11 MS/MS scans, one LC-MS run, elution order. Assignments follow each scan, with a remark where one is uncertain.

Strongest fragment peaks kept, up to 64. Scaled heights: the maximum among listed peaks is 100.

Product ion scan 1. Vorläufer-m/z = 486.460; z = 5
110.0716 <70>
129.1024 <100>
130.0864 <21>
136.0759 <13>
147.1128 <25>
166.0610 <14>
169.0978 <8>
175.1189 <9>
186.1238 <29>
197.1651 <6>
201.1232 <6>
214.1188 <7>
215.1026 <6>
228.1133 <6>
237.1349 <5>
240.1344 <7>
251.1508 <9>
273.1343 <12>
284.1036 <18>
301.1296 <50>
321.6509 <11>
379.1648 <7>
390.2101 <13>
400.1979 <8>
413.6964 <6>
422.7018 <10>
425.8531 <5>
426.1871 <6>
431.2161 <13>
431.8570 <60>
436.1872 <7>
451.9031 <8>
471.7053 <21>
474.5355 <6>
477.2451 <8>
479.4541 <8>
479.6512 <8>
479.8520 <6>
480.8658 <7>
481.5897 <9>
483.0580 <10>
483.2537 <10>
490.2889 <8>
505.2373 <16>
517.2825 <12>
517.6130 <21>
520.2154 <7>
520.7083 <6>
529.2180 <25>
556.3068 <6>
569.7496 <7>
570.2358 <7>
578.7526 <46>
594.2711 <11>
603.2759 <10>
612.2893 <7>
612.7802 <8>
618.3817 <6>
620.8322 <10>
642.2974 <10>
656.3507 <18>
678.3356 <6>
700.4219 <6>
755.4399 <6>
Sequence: KLHHTEDQKAEVEQHKETLK, 90%
Peak identities:
129.1024	y1-H2O
110.0716	imm. H
147.1128	y1
130.0864	y1-NH3
656.3507	y11 2+
431.2161	b7 2+
483.0580	precursor-NH3 5+
422.7018	b7-NH3 2+
620.8322	y10 2+
490.2889	y4
618.3817	y5
556.3068	y9 2+
755.4399	y6
237.1349	y4-NH3 2+

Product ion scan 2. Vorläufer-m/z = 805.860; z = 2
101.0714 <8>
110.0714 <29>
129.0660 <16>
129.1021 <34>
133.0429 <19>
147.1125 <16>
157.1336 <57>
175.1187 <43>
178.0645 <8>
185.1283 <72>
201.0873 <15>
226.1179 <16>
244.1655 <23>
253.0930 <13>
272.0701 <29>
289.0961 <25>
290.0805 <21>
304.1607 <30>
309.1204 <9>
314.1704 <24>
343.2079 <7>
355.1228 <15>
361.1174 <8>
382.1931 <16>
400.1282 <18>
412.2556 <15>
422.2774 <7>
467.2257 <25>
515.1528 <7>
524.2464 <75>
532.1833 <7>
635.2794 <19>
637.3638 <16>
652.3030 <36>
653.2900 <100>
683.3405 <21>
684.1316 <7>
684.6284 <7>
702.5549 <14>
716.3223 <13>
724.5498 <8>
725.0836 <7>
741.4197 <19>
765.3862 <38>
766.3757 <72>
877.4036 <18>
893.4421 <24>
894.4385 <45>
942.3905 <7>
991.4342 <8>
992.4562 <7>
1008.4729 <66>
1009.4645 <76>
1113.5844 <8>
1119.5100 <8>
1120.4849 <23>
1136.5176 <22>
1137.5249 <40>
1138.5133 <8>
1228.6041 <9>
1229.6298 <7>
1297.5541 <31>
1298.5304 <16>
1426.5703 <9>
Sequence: LAEC(+57.02)QDQLQ(+0.98)GYER, 65% or LAEC(+57.02)QDQ(+0.98)LQGYER, 20% or LAEC(+57.02)Q(+0.98)DQLQGYER, 10%
The peaks do not settle the modification site.
Peak identities, assuming the first:
653.2900	y5
1009.4645	y8
524.2464	y4
185.1283	b2
766.3757	y6
157.1336	a2
894.4385	y7
175.1187	y1
1137.5249	y9
1297.5541	y10
304.1607	y2
272.0701	int EC(+57.02)-H2O
289.0961	int C(+57.02)Q
467.2257	y3
314.1704	b3
1120.4849	y9-NH3
290.0805	int EC(+57.02)
635.2794	y5-H2O
133.0429	imm. C(cam)
877.4036	y7-NH3
201.0873	int AE
1426.5703	y11
1119.5100	y9-H2O
101.0714	imm. Q
361.1174	int AEC(+57.02)
991.4342	y8-H2O
532.1833	int C(+57.02)QDQ

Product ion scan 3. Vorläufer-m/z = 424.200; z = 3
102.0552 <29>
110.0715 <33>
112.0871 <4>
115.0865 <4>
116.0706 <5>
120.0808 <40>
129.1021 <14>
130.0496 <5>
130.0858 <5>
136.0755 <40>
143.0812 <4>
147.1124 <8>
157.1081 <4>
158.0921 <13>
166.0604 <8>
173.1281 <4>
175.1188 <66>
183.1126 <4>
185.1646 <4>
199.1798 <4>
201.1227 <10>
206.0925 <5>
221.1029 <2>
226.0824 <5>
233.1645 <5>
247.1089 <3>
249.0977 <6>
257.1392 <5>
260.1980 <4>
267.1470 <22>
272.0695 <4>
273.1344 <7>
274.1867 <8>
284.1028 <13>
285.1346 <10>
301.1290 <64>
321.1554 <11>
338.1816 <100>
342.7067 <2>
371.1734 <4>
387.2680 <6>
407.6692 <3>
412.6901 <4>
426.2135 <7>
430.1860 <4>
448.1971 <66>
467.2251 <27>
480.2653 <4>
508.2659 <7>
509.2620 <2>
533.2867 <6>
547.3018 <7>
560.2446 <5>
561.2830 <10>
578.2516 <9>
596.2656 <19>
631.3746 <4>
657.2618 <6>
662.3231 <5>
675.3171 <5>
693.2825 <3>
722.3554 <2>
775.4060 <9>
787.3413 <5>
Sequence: YHFLNEEYR, 99%
Peak identities:
338.1816	y2
448.1971	b3
175.1188	y1
301.1290	b2
120.0808	imm. F
136.0755	imm. Y
110.0715	imm. H
102.0552	imm. E
467.2251	y3
596.2656	y4
158.0921	y1-NH3
321.1554	y2-NH3
285.1346	int HF
561.2830	b4
578.2516	y4-H2O
273.1344	a2
533.2867	a4
675.3171	b5
257.1392	int HF-CO
787.3413	b6-NH3
112.0871	imm. R-NH3
157.1081	y1-H2O
430.1860	b3-H2O
693.2825	y5-NH3

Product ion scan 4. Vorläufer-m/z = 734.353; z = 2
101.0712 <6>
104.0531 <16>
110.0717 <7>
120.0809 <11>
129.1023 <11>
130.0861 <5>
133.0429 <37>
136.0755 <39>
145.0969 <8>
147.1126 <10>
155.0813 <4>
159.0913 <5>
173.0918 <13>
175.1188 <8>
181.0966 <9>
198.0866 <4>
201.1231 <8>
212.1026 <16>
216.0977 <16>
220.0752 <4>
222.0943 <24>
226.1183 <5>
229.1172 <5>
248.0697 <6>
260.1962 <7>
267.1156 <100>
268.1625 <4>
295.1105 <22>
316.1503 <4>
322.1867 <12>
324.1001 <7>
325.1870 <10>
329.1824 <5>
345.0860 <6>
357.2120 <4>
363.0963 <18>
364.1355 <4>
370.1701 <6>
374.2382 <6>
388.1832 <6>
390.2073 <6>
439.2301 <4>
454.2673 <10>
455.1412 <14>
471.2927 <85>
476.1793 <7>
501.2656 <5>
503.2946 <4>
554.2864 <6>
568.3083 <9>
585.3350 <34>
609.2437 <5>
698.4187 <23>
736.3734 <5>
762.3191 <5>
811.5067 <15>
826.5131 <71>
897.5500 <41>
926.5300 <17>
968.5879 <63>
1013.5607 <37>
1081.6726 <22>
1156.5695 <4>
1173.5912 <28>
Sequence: MYC(+57.02)SDLLNPNLK, 99%
Peak identities:
267.1156	a2
471.2927	y4
136.0755	imm. Y
1013.5607	y9
133.0429	imm. C(cam)
585.3350	y5
1173.5912	y10
698.4187	y6
295.1105	b2
363.0963	int C(+57.02)SD
926.5300	y8
212.1026	int NP
104.0531	imm. M
811.5067	y7
455.1412	b3
129.1023	y1-H2O
325.1870	int LNP
147.1126	y1
454.2673	y4-NH3
568.3083	y5-NH3
201.1231	int DL-CO
260.1962	y2
476.1793	int C(+57.02)SDL
324.1001	int YC(+57.02)
374.2382	y3
345.0860	int C(+57.02)SD-H2O
248.0697	int C(+57.02)S
130.0861	y1-NH3
229.1172	int DL
357.2120	y3-NH3
220.0752	int C(+57.02)S-CO
439.2301	int LNPN
1156.5695	y10-NH3
316.1503	int SDL

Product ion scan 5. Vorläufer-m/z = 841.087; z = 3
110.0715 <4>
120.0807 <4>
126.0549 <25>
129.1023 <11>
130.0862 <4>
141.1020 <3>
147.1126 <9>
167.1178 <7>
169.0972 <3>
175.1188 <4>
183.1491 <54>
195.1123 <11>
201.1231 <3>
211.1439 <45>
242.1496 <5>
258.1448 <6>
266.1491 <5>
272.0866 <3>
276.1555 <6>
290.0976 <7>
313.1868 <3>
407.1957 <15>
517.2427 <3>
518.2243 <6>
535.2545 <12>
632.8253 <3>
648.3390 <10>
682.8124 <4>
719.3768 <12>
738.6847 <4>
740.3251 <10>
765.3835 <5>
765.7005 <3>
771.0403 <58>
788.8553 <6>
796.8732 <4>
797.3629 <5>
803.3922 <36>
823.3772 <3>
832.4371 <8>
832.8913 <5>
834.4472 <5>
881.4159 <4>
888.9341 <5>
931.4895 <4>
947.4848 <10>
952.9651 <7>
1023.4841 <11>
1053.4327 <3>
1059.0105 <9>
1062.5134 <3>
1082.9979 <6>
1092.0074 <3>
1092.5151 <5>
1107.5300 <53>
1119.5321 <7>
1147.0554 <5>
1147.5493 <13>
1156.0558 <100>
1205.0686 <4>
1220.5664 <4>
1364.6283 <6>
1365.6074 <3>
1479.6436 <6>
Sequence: IPPPAPRPSVEC(+57.02)TGDDIALQMEK, 99%
Peak identities:
1156.0558	y21 2+
771.0403	y21 3+
183.1491	a2
1107.5300	y20 2+
211.1439	b2
803.3922	y22 3+
407.1957	y3
1147.5493	y21-NH3 2+
719.3768	y6
535.2545	y4
129.1023	y1-H2O
1023.4841	y18 2+
195.1123	int PP
648.3390	y5
947.4848	y8
147.1126	y1
1059.0105	y19 2+
1119.5321	y10
167.1178	int PP-CO
276.1555	y2
258.1448	y2-H2O
518.2243	y4-NH3
1147.0554	y21-H2O 2+
242.1496	int LQ
266.1491	int PPA
130.0862	y1-NH3
738.6847	y20 3+
313.1868	int ALQ
169.0972	int PA
1062.5134	y9
141.1020	int PA-CO
517.2427	y4-H2O

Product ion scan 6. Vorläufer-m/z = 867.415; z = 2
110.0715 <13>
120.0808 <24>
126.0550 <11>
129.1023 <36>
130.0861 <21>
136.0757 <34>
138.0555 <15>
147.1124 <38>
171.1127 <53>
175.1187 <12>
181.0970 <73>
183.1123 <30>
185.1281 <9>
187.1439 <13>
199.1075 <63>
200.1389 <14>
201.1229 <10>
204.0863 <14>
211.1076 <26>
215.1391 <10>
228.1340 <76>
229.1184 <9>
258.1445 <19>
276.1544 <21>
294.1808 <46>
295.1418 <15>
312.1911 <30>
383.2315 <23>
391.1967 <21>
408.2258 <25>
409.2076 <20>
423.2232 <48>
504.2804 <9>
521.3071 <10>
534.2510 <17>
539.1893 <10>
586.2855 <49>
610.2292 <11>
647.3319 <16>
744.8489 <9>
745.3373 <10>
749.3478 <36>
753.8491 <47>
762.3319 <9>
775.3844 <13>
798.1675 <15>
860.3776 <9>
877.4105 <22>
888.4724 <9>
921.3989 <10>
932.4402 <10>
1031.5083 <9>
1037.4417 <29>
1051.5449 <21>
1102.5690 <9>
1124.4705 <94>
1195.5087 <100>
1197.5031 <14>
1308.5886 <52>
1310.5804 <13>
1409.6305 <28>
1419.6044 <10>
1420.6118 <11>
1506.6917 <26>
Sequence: LNPTLASC(+57.02)QYYFEK, 99%
Peak identities:
1195.5087	y9
1124.4705	y8
228.1340	b2
181.0970	int PT-H2O
199.1075	int PT
171.1127	int PT-CO
1308.5886	y10
586.2855	y4
423.2232	y3
753.8491	y12 2+
294.1808	int PTL-H2O
147.1124	y1
129.1023	y1-H2O
749.3478	y5
136.0757	imm. Y
312.1911	int PTL
1037.4417	y7
1409.6305	y11
211.1076	b2-NH3
1506.6917	y12
408.2258	b4-H2O
120.0808	imm. F
383.2315	int PTLA
877.4105	y6
276.1544	y2
130.0861	y1-NH3
409.2076	b4-NH3
258.1445	y2-H2O
200.1389	a2
187.1439	int TL-CO
521.3071	b5-H2O
745.3373	y12-NH3 2+
539.1893	int SC(+57.02)QY
215.1391	int TL
744.8489	y12-H2O 2+
860.3776	y6-NH3
185.1281	int LA

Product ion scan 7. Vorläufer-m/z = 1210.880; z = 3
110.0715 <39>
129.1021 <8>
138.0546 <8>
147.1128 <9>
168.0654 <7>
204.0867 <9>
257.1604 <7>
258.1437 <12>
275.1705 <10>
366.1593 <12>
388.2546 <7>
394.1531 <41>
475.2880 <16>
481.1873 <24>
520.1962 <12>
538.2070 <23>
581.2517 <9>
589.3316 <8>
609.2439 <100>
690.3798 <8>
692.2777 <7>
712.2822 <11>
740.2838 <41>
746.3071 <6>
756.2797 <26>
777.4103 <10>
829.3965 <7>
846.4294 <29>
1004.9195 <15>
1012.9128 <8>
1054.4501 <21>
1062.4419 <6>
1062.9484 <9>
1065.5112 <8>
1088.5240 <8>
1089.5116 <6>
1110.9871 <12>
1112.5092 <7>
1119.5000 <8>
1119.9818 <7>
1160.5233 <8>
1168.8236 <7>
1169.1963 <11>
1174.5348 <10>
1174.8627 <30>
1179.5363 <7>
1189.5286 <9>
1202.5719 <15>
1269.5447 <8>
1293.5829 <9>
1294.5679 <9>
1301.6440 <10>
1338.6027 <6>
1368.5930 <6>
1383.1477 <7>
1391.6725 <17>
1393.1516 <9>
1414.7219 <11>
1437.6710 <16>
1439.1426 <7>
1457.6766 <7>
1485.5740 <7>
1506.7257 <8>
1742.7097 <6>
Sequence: C(+57.02)IHSGAMPQNYQDSLGHEVIVN(+0.98)NQC(+57.02)STNSLQK, 75% or C(+57.02)IHSGAMPQNYQDSLGHEVIVNN(+0.98)QC(+57.02)STNSLQK, 10% or anything else, 15%
The peaks do not settle the modification site.
Peak identities, assuming the first:
110.0715	imm. H
1054.4501	b19-NH3 2+
475.2880	y4
1437.6710	y25 2+
1004.9195	b18-NH3 2+
1110.9871	b20-NH3 2+
258.1437	y2-NH3
777.4103	y7
275.1705	y2
1294.5679	y11
147.1128	y1
589.3316	y5
1065.5112	y9
1506.7257	y13
1119.5000	b20 2+
690.3798	y6
129.1021	y1-H2O
1160.5233	b21-NH3 2+
1179.5363	y10
388.2546	y3
257.1604	y2-H2O
1485.5740	b13-NH3
1338.6027	b24-H2O 2+
746.3071	int PQNYQD
1742.7097	b16-NH3

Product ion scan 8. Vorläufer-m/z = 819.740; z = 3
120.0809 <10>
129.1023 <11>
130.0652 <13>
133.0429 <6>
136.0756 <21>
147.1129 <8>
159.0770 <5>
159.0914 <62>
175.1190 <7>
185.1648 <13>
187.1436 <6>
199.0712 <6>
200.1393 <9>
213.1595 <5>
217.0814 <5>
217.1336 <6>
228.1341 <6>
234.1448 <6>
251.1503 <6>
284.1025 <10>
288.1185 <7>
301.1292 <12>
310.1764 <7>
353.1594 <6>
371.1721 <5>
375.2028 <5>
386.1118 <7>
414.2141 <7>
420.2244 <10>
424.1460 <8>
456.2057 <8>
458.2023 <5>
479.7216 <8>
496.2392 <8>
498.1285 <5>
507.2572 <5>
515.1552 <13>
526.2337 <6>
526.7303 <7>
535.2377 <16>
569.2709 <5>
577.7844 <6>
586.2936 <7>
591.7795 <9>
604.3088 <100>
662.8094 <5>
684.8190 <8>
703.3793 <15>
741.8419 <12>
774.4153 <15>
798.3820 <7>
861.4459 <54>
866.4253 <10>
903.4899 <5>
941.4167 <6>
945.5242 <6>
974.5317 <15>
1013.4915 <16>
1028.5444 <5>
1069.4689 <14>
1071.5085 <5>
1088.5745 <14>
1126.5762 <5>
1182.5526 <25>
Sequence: TGPFAEHSNQLWNISAVPSWSK selected as M+1, 90%
Peak identities:
604.3088	y5
159.0914	imm. W
861.4459	y8
1182.5526	b11
535.2377	b10 2+
774.4153	y7
974.5317	y9
703.3793	y6
1069.4689	b10
1088.5745	y10
301.1292	int WN
741.8419	b13 2+
129.1023	y1-H2O
120.0809	imm. F
420.2244	y3
591.7795	b11 2+
684.8190	b12 2+
147.1129	y1
586.2936	y5-H2O
798.3820	b14 2+
526.7303	b10-NH3 2+
414.2141	int LWN
228.1341	a3
941.4167	b9
234.1448	y2
526.2337	b10-H2O 2+
353.1594	int PSW-H2O
507.2572	y4
458.2023	int PSWS
371.1721	int PSW
159.0770	b2

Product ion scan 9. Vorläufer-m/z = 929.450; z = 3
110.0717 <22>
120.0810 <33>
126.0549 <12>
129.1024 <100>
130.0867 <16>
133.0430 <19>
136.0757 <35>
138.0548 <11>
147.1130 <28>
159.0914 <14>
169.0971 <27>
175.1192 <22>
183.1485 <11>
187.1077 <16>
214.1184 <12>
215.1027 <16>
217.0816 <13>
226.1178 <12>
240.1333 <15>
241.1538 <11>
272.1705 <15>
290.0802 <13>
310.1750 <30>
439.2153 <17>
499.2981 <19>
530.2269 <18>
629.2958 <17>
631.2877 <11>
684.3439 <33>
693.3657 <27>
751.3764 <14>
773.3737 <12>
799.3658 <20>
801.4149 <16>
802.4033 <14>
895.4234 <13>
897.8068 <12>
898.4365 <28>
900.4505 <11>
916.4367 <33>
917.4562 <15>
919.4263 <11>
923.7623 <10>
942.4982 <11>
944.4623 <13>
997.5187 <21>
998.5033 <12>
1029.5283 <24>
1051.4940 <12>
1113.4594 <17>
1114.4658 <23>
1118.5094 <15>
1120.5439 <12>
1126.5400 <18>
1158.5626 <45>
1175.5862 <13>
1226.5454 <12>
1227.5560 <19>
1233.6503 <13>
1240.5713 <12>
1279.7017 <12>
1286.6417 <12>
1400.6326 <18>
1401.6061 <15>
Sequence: SRLEVTDDLEKVC(+57.02)NEVVDTC(+57.02)LYK selected as M+1, 85% or anything else, 15%
Peak identities:
129.1024	y1-H2O
1158.5626	b10
136.0757	imm. Y
916.4367	b8
684.3439	y5
310.1750	y2
898.4365	y7
147.1130	y1
693.3657	b12 2+
1029.5283	b9
997.5187	y8
799.3658	y6
133.0430	imm. C(cam)
1400.6326	y11
1126.5400	y9
130.0867	y1-NH3
801.4149	b7
944.4623	b16 2+
1240.5713	y10
1286.6417	b11
773.3737	b13 2+
1051.4940	b18 2+

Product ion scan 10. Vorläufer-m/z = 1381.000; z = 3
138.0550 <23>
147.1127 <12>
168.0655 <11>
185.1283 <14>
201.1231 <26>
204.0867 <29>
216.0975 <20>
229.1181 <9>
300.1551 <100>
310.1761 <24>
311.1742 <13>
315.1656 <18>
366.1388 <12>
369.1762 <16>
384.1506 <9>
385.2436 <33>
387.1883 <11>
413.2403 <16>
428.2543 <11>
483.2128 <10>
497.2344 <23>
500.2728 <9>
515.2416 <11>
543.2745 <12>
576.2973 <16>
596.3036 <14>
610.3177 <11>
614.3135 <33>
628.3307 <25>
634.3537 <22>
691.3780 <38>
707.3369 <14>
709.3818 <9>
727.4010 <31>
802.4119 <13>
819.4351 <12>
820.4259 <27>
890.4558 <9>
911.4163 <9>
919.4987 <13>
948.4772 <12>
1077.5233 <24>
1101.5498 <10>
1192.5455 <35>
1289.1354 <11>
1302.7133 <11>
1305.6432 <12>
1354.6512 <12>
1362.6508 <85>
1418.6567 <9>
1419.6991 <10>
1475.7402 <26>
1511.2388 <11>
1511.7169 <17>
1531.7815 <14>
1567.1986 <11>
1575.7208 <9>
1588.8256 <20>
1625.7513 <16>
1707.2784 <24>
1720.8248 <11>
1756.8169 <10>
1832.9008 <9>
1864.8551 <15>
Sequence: IADISQVYTQNAEMRPLGC(+57.02)C(+57.02)MILIGIDEEQGPQVYK selected as M+1, 85% or anything else, 15%
Peak identities:
300.1551	b3
1362.6508	y12
691.3780	y6
1192.5455	y10
385.2436	a4
727.4010	b7
201.1231	int IS
1475.7402	y13
628.3307	b6
1077.5233	y9
1707.2784	y29 2+
310.1761	y2
634.3537	y5
216.0975	int SQ
1588.8256	y14
315.1656	int SQV
413.2403	b4
1625.7513	y28 2+
185.1283	b2
802.4119	y7-NH3
1305.6432	y11
819.4351	y7
147.1127	y1
948.4772	y8
387.1883	int ADIS
1511.2388	y26 2+
1720.8248	b15
610.3177	b6-H2O
1756.8169	y30 2+
1101.5498	b10-H2O
1418.6567	y24 2+
709.3818	b7-H2O
229.1181	int DI
500.2728	b5
890.4558	b8

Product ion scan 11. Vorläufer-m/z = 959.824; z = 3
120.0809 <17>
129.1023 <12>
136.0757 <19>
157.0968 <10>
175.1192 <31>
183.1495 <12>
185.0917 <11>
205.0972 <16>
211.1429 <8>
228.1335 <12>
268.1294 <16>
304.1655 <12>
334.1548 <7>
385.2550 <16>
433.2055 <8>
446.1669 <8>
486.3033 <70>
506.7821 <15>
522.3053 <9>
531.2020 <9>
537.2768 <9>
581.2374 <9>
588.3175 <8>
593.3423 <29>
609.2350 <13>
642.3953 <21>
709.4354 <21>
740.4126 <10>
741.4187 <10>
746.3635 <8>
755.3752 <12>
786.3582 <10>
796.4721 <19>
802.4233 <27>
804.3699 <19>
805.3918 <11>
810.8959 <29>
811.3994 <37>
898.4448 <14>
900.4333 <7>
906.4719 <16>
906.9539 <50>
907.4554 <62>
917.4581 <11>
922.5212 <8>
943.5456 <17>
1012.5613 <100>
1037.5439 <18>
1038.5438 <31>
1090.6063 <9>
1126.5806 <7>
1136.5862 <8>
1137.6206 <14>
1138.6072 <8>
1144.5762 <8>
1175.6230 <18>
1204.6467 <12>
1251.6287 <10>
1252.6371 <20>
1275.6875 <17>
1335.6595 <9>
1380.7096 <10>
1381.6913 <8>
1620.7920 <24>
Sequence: TTSSEINAIVGAIPSTC(+57.02)YPIC(+57.02)GVPTIR, 90%
Peak identities:
1012.5613	y9
486.3033	y4
811.3994	y14 2+ 13C
175.1192	y1
810.8959	y14 2+
802.4233	y7
1620.7920	y14
642.3953	y6
804.3699	b8
136.0757	imm. Y
1037.5439	y19 2+
1175.6230	y10
506.7821	y9 2+
609.2350	int PSTC(+57.02)Y
183.1495	int IP-CO
228.1335	int IN
129.1023	int VG-CO
185.0917	b2-H2O
917.4581	b9
157.0968	int VG
786.3582	b8-H2O
1335.6595	y11
446.1669	int PSTC(+57.02)
1144.5762	b12
211.1429	int IP
588.3175	y10 2+
900.4333	b9-NH3
1126.5806	b12-H2O

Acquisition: Taxon: Homo sapiens. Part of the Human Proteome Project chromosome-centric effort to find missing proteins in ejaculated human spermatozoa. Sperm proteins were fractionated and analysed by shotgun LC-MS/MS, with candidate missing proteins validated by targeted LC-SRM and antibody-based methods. Experimental condition: material: ejaculated spermatozoa. Proteins were subjected to digestion with trypsin. MS/MS fragmentation: HCD.